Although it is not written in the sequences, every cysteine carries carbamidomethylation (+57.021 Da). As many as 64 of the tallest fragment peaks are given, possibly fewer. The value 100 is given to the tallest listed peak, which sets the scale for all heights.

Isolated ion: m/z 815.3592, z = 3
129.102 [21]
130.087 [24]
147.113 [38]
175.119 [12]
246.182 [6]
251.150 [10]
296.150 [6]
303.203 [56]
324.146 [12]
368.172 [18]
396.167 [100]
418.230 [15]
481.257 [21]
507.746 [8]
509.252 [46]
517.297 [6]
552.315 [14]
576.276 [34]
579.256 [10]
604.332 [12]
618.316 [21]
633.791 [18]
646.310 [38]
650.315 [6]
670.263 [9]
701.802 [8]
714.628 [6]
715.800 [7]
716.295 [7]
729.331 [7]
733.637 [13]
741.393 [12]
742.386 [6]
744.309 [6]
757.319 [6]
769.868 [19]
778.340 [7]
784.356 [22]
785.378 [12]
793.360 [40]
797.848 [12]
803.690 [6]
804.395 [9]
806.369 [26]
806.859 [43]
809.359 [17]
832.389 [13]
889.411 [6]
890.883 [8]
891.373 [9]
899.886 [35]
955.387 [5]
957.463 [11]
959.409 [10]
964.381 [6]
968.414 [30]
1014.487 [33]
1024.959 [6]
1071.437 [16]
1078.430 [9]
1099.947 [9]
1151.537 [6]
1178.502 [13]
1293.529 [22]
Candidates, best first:
#1 [Gln->pyro-Glu]-QFHLHWGSSDDHGSEHSVDGVK	99%
Molecular formula: C106H146N32O36 | Calculated mass: 2443.0577 Da | Precursor error: -0.8 ppm | Share of listed intensity explained: 75% | Protein match: Carbonic anhydrase 3 (CA3, Q3SZX4) | Position in protein: 92-113 | Stretches of unproven order: Q1-F2, S8-D10, S14-E15
Peak identities: y1-H2O (129.102) | y1-NH3 (130.087) | y1 (147.113) | y2 (246.182) | internal-HL (251.150) | internal-HW-CO (296.150) | y3 (303.203) | internal-HW (324.146) | a3 (368.172) | b3 (396.167) | y4 (418.230) | a4 (481.257) | y10++ (507.746) | b4 (509.252) | y5 (517.297) | y11++ (576.276) | y6 (604.332) | a5 (618.316) | y12++ (633.791) | b5 (646.310) | b12++ (715.800) | b12++ iso1 (716.295) | y20+++ (729.331) | y7 (741.393) | b13++ (744.309) | y15++ (778.340) | y16-H2O++ (797.848) | a6 (804.395) | prec-H2O+++ (809.359) | b6 (832.389) | b7 (889.411) | y17-H2O++ (890.883) | y17-NH3++ (891.373) | y17++ (899.886) | b17-H2O++ (955.387) | y9 (957.463) | b8-NH3 (959.409) | y18++ (968.414) | y10 (1014.487) | y19++ (1024.959) | b19++ (1071.437) | b20++ (1099.947) | y11 (1151.537) | b10 (1178.502) | b11 (1293.529)

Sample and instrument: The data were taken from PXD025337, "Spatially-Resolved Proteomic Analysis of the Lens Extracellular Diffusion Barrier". The origin of the sample is Bos taurus. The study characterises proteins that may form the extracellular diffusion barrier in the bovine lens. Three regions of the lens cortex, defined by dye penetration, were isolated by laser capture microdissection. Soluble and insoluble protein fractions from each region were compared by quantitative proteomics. Recorded for this sample: material: lens cortex (laser capture microdissected). The protease used was trypsin. Mass spectrometer: Q Exactive Plus. Fragmentation method: HCD.